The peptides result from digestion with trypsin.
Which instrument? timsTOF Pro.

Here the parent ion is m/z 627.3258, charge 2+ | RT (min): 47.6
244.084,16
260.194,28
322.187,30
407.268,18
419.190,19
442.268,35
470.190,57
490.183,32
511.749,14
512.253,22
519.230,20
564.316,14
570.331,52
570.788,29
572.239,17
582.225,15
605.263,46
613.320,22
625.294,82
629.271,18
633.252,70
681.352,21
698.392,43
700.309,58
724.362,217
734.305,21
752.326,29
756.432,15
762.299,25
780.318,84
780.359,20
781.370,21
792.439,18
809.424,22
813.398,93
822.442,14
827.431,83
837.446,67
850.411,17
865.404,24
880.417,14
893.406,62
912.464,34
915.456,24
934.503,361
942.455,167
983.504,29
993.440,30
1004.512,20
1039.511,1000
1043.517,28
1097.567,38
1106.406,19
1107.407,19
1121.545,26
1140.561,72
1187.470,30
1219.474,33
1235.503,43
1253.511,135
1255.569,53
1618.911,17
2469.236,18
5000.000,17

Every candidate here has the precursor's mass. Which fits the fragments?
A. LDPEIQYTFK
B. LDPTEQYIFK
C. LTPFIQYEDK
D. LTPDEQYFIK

D (LTPDEQYFIK). Matched b and y ions: 2 for A, 6 for B, 4 for C and 9 for D.

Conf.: secure
Annotation: 260.194 -> y2 | 407.268 -> y3 | 470.190 -> int. PDEQ | 511.749 -> y8-NH3++ | 570.331 -> y4 | 570.788 -> y9++ | 633.252 -> int. PDEQY | 681.352 -> y5-NH3 | 698.392 -> y5 | 780.318 -> int. PDEQYF | 809.424 -> y6-H2O | 827.431 -> y6 | 942.455 -> y7 | 1039.511 -> y8 | 1140.561 -> y9
Likely co-fragmented peptide: TGYPIVSSEFR (2+), giving 322.187 -> y2 | 419.190 -> b4 | 625.294 -> y5 | 724.362 -> y6 | 837.446 -> y7 | 934.503 -> y8 | 1097.567 -> y9